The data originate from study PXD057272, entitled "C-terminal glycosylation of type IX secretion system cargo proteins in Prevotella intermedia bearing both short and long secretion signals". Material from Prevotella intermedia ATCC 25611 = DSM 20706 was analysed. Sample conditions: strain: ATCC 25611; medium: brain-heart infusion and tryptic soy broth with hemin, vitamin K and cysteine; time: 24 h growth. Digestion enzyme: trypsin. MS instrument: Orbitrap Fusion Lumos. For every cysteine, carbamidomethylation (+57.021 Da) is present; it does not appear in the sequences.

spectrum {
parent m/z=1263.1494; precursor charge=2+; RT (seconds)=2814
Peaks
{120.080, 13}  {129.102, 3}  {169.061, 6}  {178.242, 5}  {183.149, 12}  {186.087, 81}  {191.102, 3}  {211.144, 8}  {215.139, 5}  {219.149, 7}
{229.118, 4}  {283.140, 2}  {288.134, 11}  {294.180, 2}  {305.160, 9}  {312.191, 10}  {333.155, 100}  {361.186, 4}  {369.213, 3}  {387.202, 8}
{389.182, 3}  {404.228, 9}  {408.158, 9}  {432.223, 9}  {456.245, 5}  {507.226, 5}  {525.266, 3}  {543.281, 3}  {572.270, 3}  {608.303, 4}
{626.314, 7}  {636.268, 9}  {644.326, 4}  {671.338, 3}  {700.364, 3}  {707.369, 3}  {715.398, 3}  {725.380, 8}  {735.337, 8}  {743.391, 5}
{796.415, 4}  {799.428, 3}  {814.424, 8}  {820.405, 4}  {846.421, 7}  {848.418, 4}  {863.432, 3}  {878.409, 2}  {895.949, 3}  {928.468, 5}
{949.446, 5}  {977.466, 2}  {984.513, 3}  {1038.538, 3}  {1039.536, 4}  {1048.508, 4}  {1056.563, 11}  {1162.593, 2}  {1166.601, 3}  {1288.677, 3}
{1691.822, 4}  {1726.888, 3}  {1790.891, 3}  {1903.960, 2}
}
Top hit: none found
Measured neutral mass: 2524.284 Da